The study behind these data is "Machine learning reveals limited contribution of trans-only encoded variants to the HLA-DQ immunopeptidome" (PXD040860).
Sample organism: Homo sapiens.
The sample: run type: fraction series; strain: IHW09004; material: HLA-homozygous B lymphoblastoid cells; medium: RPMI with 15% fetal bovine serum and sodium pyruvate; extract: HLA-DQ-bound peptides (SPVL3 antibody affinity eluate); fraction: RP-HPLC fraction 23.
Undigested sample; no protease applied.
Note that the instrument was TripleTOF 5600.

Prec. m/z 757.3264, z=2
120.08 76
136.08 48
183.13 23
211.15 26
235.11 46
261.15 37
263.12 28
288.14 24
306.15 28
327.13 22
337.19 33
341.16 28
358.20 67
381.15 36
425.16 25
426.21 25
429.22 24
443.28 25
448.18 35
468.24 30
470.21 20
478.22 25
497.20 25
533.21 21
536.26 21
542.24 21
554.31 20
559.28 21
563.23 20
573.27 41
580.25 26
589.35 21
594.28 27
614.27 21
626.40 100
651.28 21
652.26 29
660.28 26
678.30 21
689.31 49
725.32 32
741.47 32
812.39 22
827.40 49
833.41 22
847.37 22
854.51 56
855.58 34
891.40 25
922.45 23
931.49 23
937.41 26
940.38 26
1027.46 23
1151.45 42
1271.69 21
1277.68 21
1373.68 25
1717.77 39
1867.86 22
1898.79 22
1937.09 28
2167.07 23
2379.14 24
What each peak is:
120.08	immonium F
358.20	y3
689.31	y6
235.11	a2
261.15	y2
448.18	b4
660.28	b6-H2O
937.41	y8
678.30	b6
Top candidate: DFNAETFTDDPLE [99%]
Modifications: none; Explained intensity: 20%; Bond coverage: 6 of 12; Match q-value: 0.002; Protein's organism: Homo sapiens; Neutral mass: 1512.638 Da; Residues whose order the peaks leave open: D1-A4, T8-D10, L12-E13